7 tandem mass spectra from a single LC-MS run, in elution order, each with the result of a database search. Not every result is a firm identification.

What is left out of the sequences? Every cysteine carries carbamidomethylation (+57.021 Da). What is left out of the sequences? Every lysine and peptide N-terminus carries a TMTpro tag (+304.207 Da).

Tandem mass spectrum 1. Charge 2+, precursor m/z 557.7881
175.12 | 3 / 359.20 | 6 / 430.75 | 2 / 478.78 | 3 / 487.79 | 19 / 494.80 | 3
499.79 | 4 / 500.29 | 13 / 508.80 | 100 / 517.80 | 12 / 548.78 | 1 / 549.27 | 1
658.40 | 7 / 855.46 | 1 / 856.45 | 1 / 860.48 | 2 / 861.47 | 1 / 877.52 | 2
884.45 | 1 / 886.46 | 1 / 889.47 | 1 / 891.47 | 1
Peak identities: 175.12: y1 +R | 359.20: y3 +PS | 658.40: b4-H3PO4 | 508.80: prec-H3PO4++ | 548.78: prec-H2O++ | 549.27: prec-NH3++
Proposed peptides:
* RGAS[Phospho]PSR | strong
Modifications: phosphorylation on S4

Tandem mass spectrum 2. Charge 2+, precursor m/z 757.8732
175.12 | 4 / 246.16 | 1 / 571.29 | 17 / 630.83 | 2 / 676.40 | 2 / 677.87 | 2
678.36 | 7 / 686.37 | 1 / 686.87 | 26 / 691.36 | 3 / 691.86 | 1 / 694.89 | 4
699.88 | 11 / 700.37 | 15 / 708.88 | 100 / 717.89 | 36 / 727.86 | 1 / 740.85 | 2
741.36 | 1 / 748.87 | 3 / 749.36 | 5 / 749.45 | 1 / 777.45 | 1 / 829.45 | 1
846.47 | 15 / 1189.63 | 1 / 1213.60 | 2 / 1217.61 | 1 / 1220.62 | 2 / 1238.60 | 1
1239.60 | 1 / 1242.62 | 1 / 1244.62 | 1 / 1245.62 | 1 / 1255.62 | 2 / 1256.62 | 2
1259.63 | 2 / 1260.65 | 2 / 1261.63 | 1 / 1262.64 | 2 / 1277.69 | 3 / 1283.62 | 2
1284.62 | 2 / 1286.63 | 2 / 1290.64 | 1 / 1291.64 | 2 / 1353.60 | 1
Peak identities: 175.12: y1 +R | 246.16: y2 +A | 571.29: y5 +PNN | 676.40: b3 +TNR | 777.45: b4 +T | 741.36: y7-H3PO4 | 846.47: b5-H3PO4 | 708.88: prec-H3PO4++ | 748.87: prec-H2O++ | 749.36: prec-NH3++
Proposed peptides:
* TNRTS[Phospho]PNNAR | very strong
Modifications: phosphorylation on S5

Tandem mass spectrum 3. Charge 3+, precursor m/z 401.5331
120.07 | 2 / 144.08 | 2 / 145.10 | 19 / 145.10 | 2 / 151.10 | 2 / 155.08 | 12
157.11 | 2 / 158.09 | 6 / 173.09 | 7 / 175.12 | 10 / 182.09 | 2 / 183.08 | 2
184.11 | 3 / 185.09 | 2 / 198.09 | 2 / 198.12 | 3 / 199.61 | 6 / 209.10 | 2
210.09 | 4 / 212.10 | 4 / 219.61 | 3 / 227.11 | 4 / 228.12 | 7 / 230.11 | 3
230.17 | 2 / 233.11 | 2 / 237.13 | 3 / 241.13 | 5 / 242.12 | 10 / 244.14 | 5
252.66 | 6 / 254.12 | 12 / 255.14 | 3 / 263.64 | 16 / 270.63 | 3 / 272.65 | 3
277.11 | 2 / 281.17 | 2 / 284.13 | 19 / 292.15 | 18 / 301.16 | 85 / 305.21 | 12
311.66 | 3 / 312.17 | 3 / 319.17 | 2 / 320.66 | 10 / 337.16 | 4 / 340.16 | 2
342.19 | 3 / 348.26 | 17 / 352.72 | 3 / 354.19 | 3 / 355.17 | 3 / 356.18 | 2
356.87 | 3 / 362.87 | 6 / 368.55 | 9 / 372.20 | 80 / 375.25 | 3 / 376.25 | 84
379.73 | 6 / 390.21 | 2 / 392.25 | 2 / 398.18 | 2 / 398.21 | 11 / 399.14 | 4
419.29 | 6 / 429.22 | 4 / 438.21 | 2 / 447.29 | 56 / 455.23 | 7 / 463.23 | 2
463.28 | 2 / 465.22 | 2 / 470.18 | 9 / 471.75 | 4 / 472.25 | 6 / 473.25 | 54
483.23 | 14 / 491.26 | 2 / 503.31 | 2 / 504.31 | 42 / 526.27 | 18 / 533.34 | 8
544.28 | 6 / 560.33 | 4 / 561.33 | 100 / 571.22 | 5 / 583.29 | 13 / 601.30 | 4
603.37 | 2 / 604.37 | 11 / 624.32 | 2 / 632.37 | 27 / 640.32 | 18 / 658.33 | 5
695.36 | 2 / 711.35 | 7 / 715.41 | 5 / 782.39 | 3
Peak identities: 175.12: y1 +R | 399.14: y3 +GS[Phospho] | 470.18: y4 +A | 571.22: y5 +T | 376.25: b1 +A | 447.29: b2 +A | 504.31: b3 +G | 561.33: b4 +G | 632.37: b5 +A | 157.11: y1-H2O | 158.09: y1-NH3 | 244.14: y2-H3PO4 | 301.16: y3-H3PO4 | 372.20: y4-H3PO4 | 473.25: y5-H3PO4 | 237.13: y5-H3PO4++ | 277.11: y5-H2O++ | 544.28: y6-H3PO4 | 272.65: y6-H3PO4++ | 601.30: y7-H3PO4 | 658.33: y8-H3PO4 | 715.41: b6-H2O | 348.26: a1 | 419.29: a2 | 533.34: a4 | 604.37: a5 | 145.10: internal AT-CO | 155.08: internal AT-H2O | 173.09: internal AT | 212.10: internal GAT-H2O | 230.11: internal GAT | 305.21: cleaved tag
Proposed peptides:
* AAGGATAGS[Phospho]R | very strong
Modifications: phosphorylation on S9

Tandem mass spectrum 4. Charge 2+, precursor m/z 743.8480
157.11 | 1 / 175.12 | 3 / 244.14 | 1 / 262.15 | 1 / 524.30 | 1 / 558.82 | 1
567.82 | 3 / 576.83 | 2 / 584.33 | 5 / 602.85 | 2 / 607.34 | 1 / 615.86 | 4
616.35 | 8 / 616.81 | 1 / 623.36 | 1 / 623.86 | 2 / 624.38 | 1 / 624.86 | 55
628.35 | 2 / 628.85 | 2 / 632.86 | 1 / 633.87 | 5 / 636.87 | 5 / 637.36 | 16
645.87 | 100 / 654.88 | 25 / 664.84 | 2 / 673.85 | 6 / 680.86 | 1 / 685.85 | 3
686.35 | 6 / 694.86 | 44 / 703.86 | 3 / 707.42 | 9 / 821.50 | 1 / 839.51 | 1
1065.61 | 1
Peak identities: 175.12: y1 +R | 624.38: b2 +YR | 157.11: y1-H2O | 244.14: y2-H3PO4 | 584.33: y5-H3PO4 | 607.34: b2-NH3 | 707.42: b3-H3PO4 | 524.30: b6-H3PO4++ | 694.86: prec-H3PO4++
Proposed peptides:
* YRT[Phospho]PSRS[Phospho]R | moderate
* YRT[Phospho]PS[Phospho]RSR | very weak

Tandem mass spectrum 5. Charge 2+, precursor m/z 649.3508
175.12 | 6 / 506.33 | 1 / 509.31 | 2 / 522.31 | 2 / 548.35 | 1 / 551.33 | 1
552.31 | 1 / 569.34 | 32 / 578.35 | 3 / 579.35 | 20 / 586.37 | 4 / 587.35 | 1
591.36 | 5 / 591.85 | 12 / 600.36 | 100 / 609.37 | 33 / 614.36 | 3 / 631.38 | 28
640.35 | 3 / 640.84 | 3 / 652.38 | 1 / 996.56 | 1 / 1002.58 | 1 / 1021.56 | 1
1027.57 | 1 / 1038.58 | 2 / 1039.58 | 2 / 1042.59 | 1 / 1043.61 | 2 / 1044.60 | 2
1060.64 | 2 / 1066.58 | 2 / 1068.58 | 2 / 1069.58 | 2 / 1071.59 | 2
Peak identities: 175.12: y1 +R | 569.34: y5 | 548.35: b2 +SR | 551.33: y5-H2O | 552.31: y5-NH3 | 652.38: y6-H3PO4 | 631.38: b3-H3PO4 | 600.36: prec-H3PO4++ | 640.35: prec-H2O++ | 640.84: prec-NH3++
Proposed peptides:
* SRT[Phospho]PPVTR | strong
Modifications: phosphorylation on T3

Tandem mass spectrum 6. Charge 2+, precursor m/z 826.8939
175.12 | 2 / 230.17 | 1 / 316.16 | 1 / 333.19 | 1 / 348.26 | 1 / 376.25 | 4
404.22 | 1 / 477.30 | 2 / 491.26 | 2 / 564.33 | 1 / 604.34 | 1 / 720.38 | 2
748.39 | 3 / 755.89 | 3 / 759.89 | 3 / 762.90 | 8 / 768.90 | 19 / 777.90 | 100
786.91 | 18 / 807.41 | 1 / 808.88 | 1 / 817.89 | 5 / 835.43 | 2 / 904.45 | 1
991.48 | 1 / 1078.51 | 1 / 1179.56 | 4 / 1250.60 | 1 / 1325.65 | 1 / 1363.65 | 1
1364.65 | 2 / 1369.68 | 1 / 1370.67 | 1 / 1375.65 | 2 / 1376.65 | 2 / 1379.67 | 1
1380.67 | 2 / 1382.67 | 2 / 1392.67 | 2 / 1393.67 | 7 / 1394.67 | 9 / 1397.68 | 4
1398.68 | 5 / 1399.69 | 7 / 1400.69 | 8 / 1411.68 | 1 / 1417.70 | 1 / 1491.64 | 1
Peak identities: 175.12: y1 +R | 333.19: y3 +TG | 404.22: y4 +A | 491.26: y5 +S | 604.34: y6 +L | 748.39: y8 +GS | 835.43: y9 +S | 376.25: b1 +A | 477.30: b2 +T | 564.33: b3 +S | 316.16: y3-NH3 | 904.45: y10-H3PO4 | 991.48: y11-H3PO4 | 1078.51: y12-H3PO4 | 1179.56: y13-H3PO4 | 720.38: b5-H3PO4 | 807.41: b6-H3PO4 | 348.26: a1 | 777.90: prec-H3PO4++ | 817.89: prec-H2O++
Proposed peptides:
* ATSSS[Phospho]SGSLSATGR | moderate
* ATSS[Phospho]SSGSLSATGR | very weak

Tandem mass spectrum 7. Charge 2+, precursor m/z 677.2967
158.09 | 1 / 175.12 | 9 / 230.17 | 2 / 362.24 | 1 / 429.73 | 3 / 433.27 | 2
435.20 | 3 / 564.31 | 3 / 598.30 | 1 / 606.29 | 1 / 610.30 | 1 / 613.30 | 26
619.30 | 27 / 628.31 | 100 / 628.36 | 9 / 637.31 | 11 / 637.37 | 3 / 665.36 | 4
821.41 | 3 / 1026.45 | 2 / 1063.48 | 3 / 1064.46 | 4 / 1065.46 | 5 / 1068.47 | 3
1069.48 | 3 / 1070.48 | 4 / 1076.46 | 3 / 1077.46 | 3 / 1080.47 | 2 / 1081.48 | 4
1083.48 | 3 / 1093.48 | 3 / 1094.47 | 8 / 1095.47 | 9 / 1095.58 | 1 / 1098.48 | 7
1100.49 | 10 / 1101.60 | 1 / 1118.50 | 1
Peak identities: 175.12: y1 +R | 435.20: y3 +ME | 362.24: b1 +G | 433.27: b2 +A | 564.31: b3 +M | 665.36: b4 +T | 158.09: y1-NH3 | 821.41: b6-H3PO4 | 637.37: a4 | 628.31: prec-H3PO4++
Proposed peptides:
* GAMTS[Phospho]SMER | weak
* GAMTSS[Phospho]MER | weak

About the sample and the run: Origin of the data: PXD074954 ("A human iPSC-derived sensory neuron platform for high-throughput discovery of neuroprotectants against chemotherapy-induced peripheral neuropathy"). Sample source (organism): Homo sapiens. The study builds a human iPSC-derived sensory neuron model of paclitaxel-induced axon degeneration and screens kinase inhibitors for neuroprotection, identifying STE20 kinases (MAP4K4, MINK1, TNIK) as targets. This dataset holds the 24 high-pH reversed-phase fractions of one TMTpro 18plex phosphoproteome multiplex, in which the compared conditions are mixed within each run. The sample: run type: fraction series; extract: Fe-NTA phosphopeptide enrichment; fraction: 21. Digestion protease: trypsin. Data were collected with HCD fragmentation on Orbitrap Ascend.